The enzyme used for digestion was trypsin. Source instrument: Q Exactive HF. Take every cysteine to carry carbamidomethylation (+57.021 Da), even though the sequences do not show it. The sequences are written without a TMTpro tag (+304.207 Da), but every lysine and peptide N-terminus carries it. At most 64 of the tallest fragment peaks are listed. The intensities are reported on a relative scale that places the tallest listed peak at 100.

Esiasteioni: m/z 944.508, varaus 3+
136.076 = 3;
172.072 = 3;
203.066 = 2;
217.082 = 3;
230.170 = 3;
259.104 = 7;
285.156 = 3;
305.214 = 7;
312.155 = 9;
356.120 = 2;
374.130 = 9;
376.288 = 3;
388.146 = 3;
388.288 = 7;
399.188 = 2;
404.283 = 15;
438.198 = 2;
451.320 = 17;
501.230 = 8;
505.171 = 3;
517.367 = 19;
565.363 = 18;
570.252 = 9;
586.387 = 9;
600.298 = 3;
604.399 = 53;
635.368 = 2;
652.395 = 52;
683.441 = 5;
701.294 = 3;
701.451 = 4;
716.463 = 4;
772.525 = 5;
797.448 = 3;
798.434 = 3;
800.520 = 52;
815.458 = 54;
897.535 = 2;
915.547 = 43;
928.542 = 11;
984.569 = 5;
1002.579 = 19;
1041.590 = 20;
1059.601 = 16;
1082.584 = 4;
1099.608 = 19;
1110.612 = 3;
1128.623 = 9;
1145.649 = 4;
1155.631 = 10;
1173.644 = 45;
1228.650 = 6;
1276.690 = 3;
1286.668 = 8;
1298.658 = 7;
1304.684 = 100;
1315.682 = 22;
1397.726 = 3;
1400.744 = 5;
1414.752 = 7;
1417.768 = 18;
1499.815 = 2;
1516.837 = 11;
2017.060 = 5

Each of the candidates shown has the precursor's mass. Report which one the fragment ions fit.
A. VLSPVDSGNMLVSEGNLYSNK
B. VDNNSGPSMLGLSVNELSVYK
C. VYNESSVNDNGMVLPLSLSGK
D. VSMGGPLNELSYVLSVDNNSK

A fits best.

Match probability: 99%
Ion assignments: immonium Y (136.076), internal GN (172.072), internal DS (203.066), internal SE (217.082), internal SGN (259.104), internal GNL (285.156), whole tag (305.214), internal PVD (312.155), internal DSGN (374.130), a1 (376.288), internal SEGN (388.146), internal SPVD (399.188), b1 (404.283), y1 (451.320), b2 (517.367), y2 (565.363), internal PVDSGN (570.252), b3-H2O (586.387), b3 (604.399), y3-NH3 (635.368), y3 (652.395), b4-H2O (683.441), b4 (701.451), a5 (772.525), y4-H2O (797.448), y4-NH3 (798.434), b5 (800.520), y4 (815.458), b6-H2O (897.535), b6 (915.547), y5 (928.542), b7-H2O (984.569), b7 (1002.579), b8-H2O (1041.590), b8 (1059.601), y7-NH3 (1082.584), y7 (1099.608), a9 (1145.649), b9-H2O (1155.631), b9 (1173.644), y8 (1228.650), a10 (1276.690), b10-H2O (1286.668), y9-NH3 (1298.658), b10 (1304.684), y9 (1315.682), y10-NH3 (1397.726), b11-NH3 (1400.744), y10 (1414.752), b11 (1417.768), b12-NH3 (1499.815), b12 (1516.837), b17 (2017.060)